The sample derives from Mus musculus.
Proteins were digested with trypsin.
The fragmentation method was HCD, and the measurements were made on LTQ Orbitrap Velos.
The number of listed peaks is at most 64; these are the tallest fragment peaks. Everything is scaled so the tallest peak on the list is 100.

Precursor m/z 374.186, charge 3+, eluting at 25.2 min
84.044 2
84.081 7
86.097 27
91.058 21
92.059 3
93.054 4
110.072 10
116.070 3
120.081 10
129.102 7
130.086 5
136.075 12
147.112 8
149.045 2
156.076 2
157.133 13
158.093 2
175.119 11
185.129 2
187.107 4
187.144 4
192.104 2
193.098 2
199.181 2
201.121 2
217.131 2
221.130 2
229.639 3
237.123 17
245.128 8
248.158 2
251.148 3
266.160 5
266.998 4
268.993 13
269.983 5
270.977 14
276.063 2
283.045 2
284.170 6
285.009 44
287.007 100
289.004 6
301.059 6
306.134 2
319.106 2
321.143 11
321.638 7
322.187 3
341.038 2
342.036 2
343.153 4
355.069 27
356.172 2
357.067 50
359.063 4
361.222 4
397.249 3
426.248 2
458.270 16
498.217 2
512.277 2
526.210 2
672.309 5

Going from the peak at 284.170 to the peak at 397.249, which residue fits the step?
Gap of 113.079 observed, consistent with residue mass 113.084 for leucine or isoleucine (L/I).

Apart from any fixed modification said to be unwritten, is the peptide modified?
Yes, it bears carbamidomethylation on C5.

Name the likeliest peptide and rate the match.
ALTYC[+57.0215]DLHK (confident)

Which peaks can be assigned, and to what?
84.08 imm. K-17, 86.10 imm. L/I, 110.07 imm. H, 129.10 y1-18, 130.09 y1-17, 136.08 imm. Y, 147.11 y1, 157.13 a2, 185.13 b2, 266.16 y2-18, 284.17 y2, 397.25 y3, 512.28 y4, 672.31 y5

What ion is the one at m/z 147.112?
That peak, m/z 147.112, is y1: the last residue (K), charge 1+.